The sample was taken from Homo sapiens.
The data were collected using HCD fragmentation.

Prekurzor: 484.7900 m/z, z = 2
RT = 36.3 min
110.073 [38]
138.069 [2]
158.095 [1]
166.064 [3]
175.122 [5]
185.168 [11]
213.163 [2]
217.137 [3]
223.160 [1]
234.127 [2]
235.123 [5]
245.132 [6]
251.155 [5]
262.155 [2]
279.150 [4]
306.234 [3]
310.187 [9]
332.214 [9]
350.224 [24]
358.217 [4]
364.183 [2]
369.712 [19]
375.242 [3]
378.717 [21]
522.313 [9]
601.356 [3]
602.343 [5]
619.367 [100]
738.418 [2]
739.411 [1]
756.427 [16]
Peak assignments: 110.073 is immonium H; 158.095 is y1-NH3; 175.122 is y1; 185.168 is a2; 213.163 is b2; 223.160 is internal-IH-CO; 235.123 is internal-HP; 245.132 is y2-NH3; 251.155 is internal-IH; 262.155 is y2; 310.187 is y5^2+; 332.214 is b3-H2O; 350.224 is b3; 358.217 is y3-NH3; 369.712 is y6-H2O^2+; 375.242 is y3; 378.717 is y6^2+; 522.313 is y4; 601.356 is y5-H2O; 602.343 is y5-NH3; 619.367 is y5; 738.418 is y6-H2O; 756.427 is y6
Assignment: VIHPFLSR 0.99
Molecular formula: C46H73N13O10; Cleavages seen: 6 of 7; Organism: Homo sapiens; Observed mass: 967.565 Da